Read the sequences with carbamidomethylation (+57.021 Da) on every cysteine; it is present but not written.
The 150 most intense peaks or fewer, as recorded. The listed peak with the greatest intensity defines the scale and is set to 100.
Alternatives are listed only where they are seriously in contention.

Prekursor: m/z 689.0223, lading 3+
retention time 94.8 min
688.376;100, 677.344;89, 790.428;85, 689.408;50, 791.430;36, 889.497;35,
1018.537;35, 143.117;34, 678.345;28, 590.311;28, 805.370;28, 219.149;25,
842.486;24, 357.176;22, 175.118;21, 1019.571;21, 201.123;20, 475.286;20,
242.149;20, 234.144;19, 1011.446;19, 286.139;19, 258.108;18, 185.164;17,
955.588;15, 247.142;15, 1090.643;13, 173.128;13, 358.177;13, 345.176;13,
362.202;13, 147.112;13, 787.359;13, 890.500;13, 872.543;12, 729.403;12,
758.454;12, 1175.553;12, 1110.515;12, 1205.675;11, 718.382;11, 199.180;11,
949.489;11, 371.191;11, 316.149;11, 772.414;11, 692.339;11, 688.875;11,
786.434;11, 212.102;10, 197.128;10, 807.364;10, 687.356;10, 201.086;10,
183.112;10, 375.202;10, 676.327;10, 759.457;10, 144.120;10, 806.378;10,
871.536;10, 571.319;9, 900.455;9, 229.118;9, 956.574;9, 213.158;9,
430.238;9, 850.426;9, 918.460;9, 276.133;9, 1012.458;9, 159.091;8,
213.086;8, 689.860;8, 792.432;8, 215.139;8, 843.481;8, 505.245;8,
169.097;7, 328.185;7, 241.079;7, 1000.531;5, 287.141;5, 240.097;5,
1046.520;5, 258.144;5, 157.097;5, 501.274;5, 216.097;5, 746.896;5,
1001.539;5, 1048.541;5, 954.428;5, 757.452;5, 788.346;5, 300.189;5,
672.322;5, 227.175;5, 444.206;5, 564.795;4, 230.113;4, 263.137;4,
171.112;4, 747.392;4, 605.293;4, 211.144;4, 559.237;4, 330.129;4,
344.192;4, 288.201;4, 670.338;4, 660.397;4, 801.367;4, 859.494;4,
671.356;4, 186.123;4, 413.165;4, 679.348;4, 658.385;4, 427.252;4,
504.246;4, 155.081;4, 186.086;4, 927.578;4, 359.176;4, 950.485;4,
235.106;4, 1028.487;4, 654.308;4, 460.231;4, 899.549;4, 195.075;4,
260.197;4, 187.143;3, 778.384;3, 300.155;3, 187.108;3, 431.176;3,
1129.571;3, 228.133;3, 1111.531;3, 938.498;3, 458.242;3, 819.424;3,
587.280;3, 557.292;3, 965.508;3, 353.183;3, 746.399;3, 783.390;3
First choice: VFQTEAELQEVISDLQSK isolated at M+1
Chance of being right: 0.90
Backbone bonds with an ion: 15 of 17; Stretches of unproven order: V1-F2, T4-E5
Assigned peaks: y1 at 147.112 | int. IS-CO at 173.128 | int. IS-H2O at 183.112 | int. VI-CO at 185.164 | int. EA at 201.086 | int. IS at 201.123 | int. QT-H2O at 212.102 | int. VI at 213.158 | int. QS at 216.097 | a2 at 219.149 | int. EV at 229.118 | int. QT at 230.113 | y2 at 234.144 | int. QE-H2O at 240.097 | int. LQ at 242.149 | b2 at 247.142 | int. QE at 258.108 | int. FQ at 276.133 | int. VIS at 300.189 | int. ISD at 316.149 | int. EAE at 330.129 | y3-H2O at 344.192 | y3-NH3 at 345.176 | int. ELQ-H2O at 353.183 | int. QEV at 357.176 | y3 at 362.202 | int. ELQ at 371.191 | b3 at 375.202 | int. TEAE at 431.176 | int. SDLQ at 444.206 | b4-H2O at 458.242 | y4 at 475.286 | y10-H2O(2+) at 564.795 | b5-H2O at 587.280 | y5 at 590.311 | b5 at 605.293 | b6 at 676.327 | y6 at 677.344 | y6 isotope at 678.345 | y6 2nd isotope at 679.348 | y7-H2O at 772.414 | b7-H2O at 787.359 | b7-NH3 at 788.346 | y7 at 790.428 | y7 isotope at 791.430 | y7 2nd isotope at 792.432 | b7 at 805.370 | b7 isotope at 806.378 | y8 at 889.497 | y8 isotope at 890.500 | b8 at 918.460 | y9-H2O at 1000.531 | y9-H2O isotope at 1001.539 | y9 at 1018.537 | b9 at 1046.520 | y10-NH3 at 1129.571 | b10 at 1175.553

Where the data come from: Organism of origin: Homo sapiens. Conditions of this sample: material: lung tissue; clinical group: lung adenocarcinoma tumor; method: nanoLC-MS/MS, Q Exactive Plus, data-dependent, label-free. Peptides were generated by digestion with trypsin. Fragmentation | HCD.